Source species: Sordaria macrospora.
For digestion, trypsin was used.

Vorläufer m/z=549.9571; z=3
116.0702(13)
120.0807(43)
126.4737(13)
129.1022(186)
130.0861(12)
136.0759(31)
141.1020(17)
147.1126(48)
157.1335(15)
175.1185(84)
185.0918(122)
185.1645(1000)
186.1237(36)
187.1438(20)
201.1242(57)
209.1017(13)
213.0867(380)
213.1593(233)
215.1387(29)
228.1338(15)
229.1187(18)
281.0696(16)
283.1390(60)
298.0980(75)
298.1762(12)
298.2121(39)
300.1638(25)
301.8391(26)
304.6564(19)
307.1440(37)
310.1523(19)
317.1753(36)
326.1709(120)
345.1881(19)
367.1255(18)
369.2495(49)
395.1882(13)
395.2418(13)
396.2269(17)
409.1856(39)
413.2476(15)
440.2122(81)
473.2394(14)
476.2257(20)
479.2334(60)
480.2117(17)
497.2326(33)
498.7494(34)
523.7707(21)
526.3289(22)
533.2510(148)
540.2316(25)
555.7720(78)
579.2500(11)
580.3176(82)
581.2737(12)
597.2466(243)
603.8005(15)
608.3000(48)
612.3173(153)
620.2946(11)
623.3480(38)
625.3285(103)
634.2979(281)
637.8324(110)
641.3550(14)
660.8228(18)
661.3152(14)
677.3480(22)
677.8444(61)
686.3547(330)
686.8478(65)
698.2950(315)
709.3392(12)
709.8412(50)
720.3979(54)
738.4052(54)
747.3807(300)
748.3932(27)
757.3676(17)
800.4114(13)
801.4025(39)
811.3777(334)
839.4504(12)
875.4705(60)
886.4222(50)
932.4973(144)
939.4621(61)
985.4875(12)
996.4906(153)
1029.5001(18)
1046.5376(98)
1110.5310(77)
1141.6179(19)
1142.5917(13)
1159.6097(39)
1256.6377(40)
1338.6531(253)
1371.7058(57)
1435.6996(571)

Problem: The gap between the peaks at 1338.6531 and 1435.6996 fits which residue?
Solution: The match is proline (P): gap 97.0465, residue mass 97.0528.

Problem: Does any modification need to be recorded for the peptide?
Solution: Yes. Modification entry: oxidation on M14.

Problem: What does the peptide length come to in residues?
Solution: Peptide length = 15 residues.

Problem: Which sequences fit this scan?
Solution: VIPDLNGKLTGMSM[+15.9949]R - 95% or VIPDLNGKLTGM[+15.9949]SMR - 5%
Positional isomers that this scan does not fully resolve.

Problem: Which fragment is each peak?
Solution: {"175.12": "y1", "409.19": "y3", "597.25": "y5", "698.30": "y6", "811.38": "y7", "996.49": "y9", "498.75": "y9 2+", "1110.53": "y10", "555.77": "y10 2+", "612.32": "y11 2+", "1338.65": "y12", "1435.70": "y13", "213.16": "b2", "345.19": "y3-CH4SO", "476.23": "y4-CH4SO", "533.25": "y5-CH4SO", "634.30": "y6-CH4SO", "747.38": "y7-CH4SO", "875.47": "y8-CH4SO", "932.50": "y9-CH4SO", "1046.54": "y10-CH4SO", "523.77": "y10-CH4SO 2+", "580.32": "y11-CH4SO 2+", "603.80": "y11-NH3 2+", "660.82": "y12-H2O 2+", "661.32": "y12-NH3 2+", "1371.71": "y13-CH4SO", "709.84": "y13-NH3 2+", "185.16": "a2", "185.09": "int. PD-CO", "186.12": "int. GK", "187.14": "int. LT-CO", "201.12": "int. DL-CO", "213.09": "int. PD", "215.14": "int. LT", "228.13": "int. LN", "229.12": "int. DL", "300.16": "int. NGK", "326.17": "int. IPD", "413.25": "int. LNGK", "440.21": "int. PDLN", "497.23": "int. PDLNG", "625.33": "int. PDLNGK"}

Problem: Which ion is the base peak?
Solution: That's a2 at m/z 185.1645, in other words the first 2 residues (VI), charge 1+, minus CO.

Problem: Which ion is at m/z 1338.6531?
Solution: Ion: y12. m/z: 1338.6531. Corresponds to the last 12 residues (DLNGKLTGMSMR), charge 1+.